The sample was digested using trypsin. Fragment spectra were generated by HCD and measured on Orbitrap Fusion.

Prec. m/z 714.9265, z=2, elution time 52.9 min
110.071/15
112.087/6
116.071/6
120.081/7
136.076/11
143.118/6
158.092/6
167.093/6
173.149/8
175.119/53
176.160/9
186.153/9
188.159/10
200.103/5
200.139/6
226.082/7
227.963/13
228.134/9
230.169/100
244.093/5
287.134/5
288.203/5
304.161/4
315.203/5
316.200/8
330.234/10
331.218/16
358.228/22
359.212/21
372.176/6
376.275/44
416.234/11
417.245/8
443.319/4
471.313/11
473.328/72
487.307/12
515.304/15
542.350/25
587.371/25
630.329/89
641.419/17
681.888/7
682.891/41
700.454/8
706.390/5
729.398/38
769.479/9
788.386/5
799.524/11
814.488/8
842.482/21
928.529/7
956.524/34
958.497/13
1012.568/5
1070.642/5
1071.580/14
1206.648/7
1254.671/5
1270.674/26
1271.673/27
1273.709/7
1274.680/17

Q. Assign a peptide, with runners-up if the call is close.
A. [TMT6plex]-EGVDVINPK[TMT6plex]
Probability correct: 99%

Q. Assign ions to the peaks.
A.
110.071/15 none
112.087/6 none
116.071/6 none
120.081/7 none
136.076/11 none
143.118/6 none
158.092/6 none
167.093/6 none
173.149/8 none
175.119/53 none
176.160/9 none
186.153/9 none
188.159/10 none
200.103/5 none
200.139/6 none
226.082/7 none
227.963/13 none
228.134/9 none
230.169/100 cleaved tag
244.093/5 none
287.134/5 none
288.203/5 none
304.161/4 none
315.203/5 none
316.200/8 none
330.234/10 none
331.218/16 a1
358.228/22 none
359.212/21 b1
372.176/6 none
376.275/44 y1
416.234/11 b2
417.245/8 none
443.319/4 none
471.313/11 none
473.328/72 y2
487.307/12 a3
515.304/15 b3
542.350/25 none
587.371/25 y3
630.329/89 b4
641.419/17 none
681.888/7 none
682.891/41 none
700.454/8 y4
706.390/5 none
729.398/38 b5
769.479/9 none
788.386/5 none
799.524/11 y5
814.488/8 a6
842.482/21 b6
928.529/7 a7
956.524/34 b7
958.497/13 none
1012.568/5 none
1070.642/5 y8
1071.580/14 none
1206.648/7 none
1254.671/5 none
1270.674/26 none
1271.673/27 none
1273.709/7 none
1274.680/17 none

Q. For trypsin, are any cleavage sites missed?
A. It has none.

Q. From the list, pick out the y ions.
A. y1, y2, y3, y4, y5 and y8.

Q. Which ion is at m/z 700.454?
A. At m/z 700.454 the ion is y4, which denotes the last 4 residues (INPK), charge 1+.